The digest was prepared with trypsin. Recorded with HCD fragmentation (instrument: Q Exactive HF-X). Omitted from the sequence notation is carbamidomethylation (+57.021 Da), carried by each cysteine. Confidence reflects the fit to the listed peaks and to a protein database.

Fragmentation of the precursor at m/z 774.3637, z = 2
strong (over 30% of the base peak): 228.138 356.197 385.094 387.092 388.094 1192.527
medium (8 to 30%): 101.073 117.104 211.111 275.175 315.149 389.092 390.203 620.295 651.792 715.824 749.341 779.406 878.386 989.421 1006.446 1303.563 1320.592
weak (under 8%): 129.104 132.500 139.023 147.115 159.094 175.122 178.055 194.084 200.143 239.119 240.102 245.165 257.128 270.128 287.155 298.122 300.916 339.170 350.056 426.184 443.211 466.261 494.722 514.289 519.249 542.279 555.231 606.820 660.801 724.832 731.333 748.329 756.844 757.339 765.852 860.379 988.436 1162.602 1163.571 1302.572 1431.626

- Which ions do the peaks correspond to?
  {"147.115": "y1 +K", "275.175": "y3 +GA", "390.203": "y4 +D", "519.249": "y5 +E", "620.295": "y6 +T", "749.341": "y7 +E", "878.386": "y8 +E", "1006.446": "y9 +Q", "1192.527": "y10 +W", "1320.592": "y11 +Q", "660.801": "y11 2+", "724.832": "y12 2+ +Q", "228.138": "b2 +VQ", "356.197": "b3 +Q", "542.279": "b4 +W", "129.104": "y1-H2O", "731.333": "y7-H2O", "860.379": "y8-H2O", "988.436": "y9-H2O", "989.421": "y9-NH3", "494.722": "y9-H2O 2+", "1302.572": "y11-H2O", "1303.563": "y11-NH3", "651.792": "y11-H2O 2+", "1431.626": "y12-NH3", "715.824": "y12-H2O 2+", "211.111": "b2-NH3", "339.170": "b3-NH3", "200.143": "a2", "765.852": "precursor-NH3 2+", "257.128": "int QQ", "287.155": "int QW-CO", "315.149": "int QW", "443.211": "int QQW", "101.073": "imm. Q", "159.094": "imm. W"}

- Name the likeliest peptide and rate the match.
  1. VQQWQEETEDGAK: almost certain, 99%

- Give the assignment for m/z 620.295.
  You are looking at y6 at m/z 620.295, which corresponds to the last 6 residues (TEDGAK), charge 1+.

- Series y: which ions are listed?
  y1, y3, y4, y5, y6, y7, y8, y9, y10, y11 and y12.

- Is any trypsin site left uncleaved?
  No.

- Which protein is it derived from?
  Endonuclease MutS2 (mutS2, A0AAW9JPK1, Carnobacterium maltaromaticum), residues 43 to 55.